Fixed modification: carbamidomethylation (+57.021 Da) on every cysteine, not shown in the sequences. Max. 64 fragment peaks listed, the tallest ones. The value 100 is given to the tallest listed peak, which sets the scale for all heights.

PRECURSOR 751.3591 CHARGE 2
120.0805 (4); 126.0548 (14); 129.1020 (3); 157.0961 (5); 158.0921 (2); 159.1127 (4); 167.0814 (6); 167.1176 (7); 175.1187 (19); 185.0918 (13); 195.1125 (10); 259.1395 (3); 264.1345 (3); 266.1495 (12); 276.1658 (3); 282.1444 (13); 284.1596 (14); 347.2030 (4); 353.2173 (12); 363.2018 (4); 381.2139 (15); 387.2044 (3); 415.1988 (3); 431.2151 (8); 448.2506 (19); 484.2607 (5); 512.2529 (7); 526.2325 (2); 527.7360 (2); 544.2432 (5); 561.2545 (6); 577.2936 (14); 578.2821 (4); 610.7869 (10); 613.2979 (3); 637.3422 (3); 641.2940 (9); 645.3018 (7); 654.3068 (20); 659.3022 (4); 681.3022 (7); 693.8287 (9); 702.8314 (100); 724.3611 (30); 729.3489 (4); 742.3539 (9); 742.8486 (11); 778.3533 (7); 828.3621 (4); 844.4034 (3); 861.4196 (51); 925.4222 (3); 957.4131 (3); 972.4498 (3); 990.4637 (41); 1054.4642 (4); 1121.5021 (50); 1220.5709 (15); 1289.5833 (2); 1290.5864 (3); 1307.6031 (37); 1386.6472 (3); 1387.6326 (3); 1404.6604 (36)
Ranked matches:
1. PPSVMEHFETATR (confident, 99%)
Elemental formula: C65H100N18O21S
Theoretical neutral mass: 1500.7031 Da
Precursor mass error: +0.4 ppm
Bond coverage: 12 of 12
Cleavage: one end was not made by the enzyme
Order taken from the database: none
Fragment assignments: 120.0805 [imm F]; 157.0961 [internal PS-CO]; 158.0921 [y1-NH3]; 167.0814 [internal PS-H2O]; 167.1176 [a2]; 175.1187 [y1]; 185.0918 [internal PS]; 195.1125 [b2]; 259.1395 [y2-NH3]; 264.1345 [b3-H2O]; 266.1495 [internal PSV-H2O]; 276.1658 [y2]; 282.1444 [b3]; 284.1596 [internal PSV]; 347.2030 [y3]; 353.2173 [a4]; 363.2018 [b4-H2O]; 381.2139 [b4]; 415.1988 [internal PSVM]; 431.2151 [y7(2+)]; 448.2506 [y4]; 484.2607 [a5]; 512.2529 [b5]; 527.7360 [b9(2+)]; 544.2432 [internal PSVME]; 561.2545 [y9(2+)]; 577.2936 [y5]; 610.7869 [y10(2+)]; 613.2979 [a6]; 641.2940 [b6]; 645.3018 [y11-H2O(2+)]; 654.3068 [y11(2+)]; 681.3022 [internal PSVMEH]; 693.8287 [y12-H2O(2+)]; 702.8314 [y12(2+)]; 724.3611 [y6]; 742.3539 [parent-H2O(2+)]; 742.8486 [parent-NH3(2+)]; 778.3533 [b7]; 861.4196 [y7]; 925.4222 [b8]; 972.4498 [y8-H2O]; 990.4637 [y8]; 1054.4642 [b9]; 1121.5021 [y9]; 1220.5709 [y10]; 1289.5833 [y11-H2O]; 1290.5864 [y11-NH3]; 1307.6031 [y11]; 1386.6472 [y12-H2O]; 1387.6326 [y12-NH3]; 1404.6604 [y12]

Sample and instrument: The proteins underwent trypsin digestion. These spectra were measured on Q Exactive HF.